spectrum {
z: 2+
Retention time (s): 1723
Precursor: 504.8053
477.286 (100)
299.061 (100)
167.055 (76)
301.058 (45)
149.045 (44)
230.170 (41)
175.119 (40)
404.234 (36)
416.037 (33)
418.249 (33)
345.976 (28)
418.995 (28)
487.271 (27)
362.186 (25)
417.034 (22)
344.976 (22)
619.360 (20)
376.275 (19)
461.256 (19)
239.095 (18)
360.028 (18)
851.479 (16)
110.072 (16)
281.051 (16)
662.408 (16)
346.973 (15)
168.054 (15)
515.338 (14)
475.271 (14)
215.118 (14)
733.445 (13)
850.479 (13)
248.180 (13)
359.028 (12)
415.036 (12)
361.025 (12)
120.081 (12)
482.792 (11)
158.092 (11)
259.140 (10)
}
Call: [TMT6plex]-TALFATR
Reliability: fairly confident, 90%
Molecular formula: C43[13C]4H78N11[15N]O12; Matched intensity: 15%; Cleavages seen: 4 of 6; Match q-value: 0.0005; Protein: XdhC family protein (DQK91_11385, A0A6P1ZHF5); Species: Oceanidesulfovibrio marinus; Order taken from the database: T1-L3
Annotated peaks:
175.119,y1
515.338,b3
662.408,b4
733.445,b5
158.092,y1-NH3
259.140,y2-NH3
120.081,imm. F
230.170,intact tag

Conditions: Species: Oceanidesulfovibrio marinus. Conditions of this sample: run type: fraction series; strain: CS1; material: cells. The proteins were cleaved with trypsin. Acquisition details: instrument Q Exactive Plus, fragmentation HCD.